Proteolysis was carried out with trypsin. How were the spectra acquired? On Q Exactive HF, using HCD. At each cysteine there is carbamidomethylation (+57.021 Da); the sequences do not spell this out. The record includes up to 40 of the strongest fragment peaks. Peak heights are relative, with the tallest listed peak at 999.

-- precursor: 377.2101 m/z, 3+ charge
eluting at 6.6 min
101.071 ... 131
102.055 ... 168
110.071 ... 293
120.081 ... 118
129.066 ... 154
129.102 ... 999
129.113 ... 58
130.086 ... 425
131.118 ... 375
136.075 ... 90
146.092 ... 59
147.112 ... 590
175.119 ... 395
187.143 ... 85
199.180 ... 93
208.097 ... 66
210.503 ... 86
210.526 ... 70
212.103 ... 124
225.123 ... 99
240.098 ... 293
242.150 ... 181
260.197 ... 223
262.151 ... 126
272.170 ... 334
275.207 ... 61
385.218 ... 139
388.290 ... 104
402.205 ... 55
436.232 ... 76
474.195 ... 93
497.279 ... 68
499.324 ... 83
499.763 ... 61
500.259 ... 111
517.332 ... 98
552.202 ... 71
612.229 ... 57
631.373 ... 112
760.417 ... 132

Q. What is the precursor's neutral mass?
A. It comes to 1128.608 Da, via (m/z − 1.00728) × 3.

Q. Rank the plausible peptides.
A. LQQENEKLK, probability 99%

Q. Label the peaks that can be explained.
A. 129.102 [y1-H2O], 147.112 [y1], 130.086 [y1-NH3], 260.197 [y2], 242.150 [b2], 102.055 [E immonium], 760.417 [y6], 101.071 [Q immonium], 631.373 [y5], 500.259 [y8-NH3²⁺], 388.290 [y3], 225.123 [b2-NH3], 517.332 [y4], 499.324 [y4-H2O], 436.232 [y7-NH3²⁺], 499.763 [y8-H2O²⁺]

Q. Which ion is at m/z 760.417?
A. m/z 760.417: y6, the last 6 residues (ENEKLK), charge 1+.

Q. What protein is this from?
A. Leucine zipper transcription factor-like protein 1 (Lztfl1, Q9JHQ5), residues 157 to 165.